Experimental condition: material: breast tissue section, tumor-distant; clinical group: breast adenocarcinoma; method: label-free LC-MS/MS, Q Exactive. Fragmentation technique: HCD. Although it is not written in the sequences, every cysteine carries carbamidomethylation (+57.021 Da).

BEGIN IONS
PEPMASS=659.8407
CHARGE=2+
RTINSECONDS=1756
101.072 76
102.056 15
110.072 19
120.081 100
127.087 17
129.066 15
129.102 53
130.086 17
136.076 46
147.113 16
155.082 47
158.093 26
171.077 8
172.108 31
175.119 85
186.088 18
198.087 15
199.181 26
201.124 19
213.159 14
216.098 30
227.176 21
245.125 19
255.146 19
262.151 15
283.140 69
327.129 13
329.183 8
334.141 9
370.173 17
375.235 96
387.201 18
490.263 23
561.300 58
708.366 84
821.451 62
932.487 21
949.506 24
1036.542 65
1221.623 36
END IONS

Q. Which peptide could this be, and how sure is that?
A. PGQSQLFADLSR [0.99]

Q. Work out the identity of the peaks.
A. 175.12 -> y(1); 262.15 -> y(2); 375.24 -> y(3); 490.26 -> y(4); 561.30 -> y(5); 708.37 -> y(6); 821.45 -> y(7); 949.51 -> y(8); 1036.54 -> y(9); 1221.62 -> y(11); 155.08 -> b(2); 283.14 -> b(3); 370.17 -> b(4); 158.09 -> y(1)-NH3; 245.13 -> y(2)-NH3; 932.49 -> y(8)-NH3; 127.09 -> a(2); 255.15 -> a(3); 186.09 -> int GQ; 198.09 -> int QS-H2O; 201.12 -> int LS; 216.10 -> int QS; 329.18 -> int SQL; 334.14 -> int FAD; 101.07 -> Imm-Q; 120.08 -> Imm-F